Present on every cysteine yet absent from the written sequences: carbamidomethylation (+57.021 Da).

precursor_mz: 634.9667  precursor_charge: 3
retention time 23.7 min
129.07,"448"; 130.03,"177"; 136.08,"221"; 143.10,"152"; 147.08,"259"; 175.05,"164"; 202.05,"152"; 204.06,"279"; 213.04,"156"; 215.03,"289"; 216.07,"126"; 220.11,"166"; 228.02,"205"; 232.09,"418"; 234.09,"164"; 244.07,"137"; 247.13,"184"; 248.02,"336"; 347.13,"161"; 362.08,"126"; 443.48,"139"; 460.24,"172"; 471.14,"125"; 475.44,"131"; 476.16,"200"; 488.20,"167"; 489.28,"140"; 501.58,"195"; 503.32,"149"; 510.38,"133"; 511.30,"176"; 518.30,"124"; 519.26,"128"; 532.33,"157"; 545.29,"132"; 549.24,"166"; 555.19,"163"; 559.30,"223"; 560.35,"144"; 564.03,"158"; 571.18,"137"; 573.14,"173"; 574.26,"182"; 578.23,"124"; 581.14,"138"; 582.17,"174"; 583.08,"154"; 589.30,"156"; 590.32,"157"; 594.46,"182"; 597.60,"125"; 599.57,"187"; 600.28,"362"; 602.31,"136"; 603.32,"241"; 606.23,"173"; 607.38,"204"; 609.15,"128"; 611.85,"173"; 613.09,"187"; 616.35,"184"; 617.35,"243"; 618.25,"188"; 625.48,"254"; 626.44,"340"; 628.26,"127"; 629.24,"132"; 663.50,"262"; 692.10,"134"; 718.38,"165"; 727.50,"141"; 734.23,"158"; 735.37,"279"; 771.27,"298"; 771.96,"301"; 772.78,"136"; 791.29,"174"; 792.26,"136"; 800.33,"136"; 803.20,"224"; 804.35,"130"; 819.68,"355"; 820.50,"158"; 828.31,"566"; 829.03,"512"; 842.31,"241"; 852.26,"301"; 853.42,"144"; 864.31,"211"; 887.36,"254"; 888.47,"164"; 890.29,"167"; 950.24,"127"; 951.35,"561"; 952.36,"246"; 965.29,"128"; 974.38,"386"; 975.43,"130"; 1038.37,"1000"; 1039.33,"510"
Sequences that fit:
* SCNSECTLVHRPVESK, 0.99
Modified residues: only the fixed ones
Formula: C76H127N25O28S2
Precursor mass error: +3.1 ppm
Matched intensity: 19%
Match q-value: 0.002
Taxon: Exaiptasia diaphana
Precursor neutral mass: 1901.878 Da
Residues the ladder does not order: S1-C2, S4-E5, C6-L8, H10-R11, P12-E14
Fragment ions: y_1-H2O (129.07), y_1 (147.08), a_2 (220.11), y_2 (234.09), b_2 (248.02), b_3 (362.08), y_5 (559.30), b_5 (578.23), y_11²⁺ (663.50), y_13²⁺ or b_13²⁺ (771.27), y_14²⁺ (828.31), y_7 (852.26), y_7 M+1 (853.42), y_8 (951.35)

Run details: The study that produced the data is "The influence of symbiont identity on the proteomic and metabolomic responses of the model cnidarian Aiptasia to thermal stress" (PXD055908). The material is from Exaiptasia diaphana. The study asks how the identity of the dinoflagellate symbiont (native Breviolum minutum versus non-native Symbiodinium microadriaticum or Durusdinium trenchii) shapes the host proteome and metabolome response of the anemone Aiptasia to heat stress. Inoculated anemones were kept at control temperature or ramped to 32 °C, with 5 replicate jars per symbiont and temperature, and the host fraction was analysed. Experimental condition: material: host tissue fraction (symbionts removed). Proteolysis: trypsin. MS2 spectra: HCD, acquired on Orbitrap Fusion Lumos. Fragment m/z values are accurate only to about 0.5.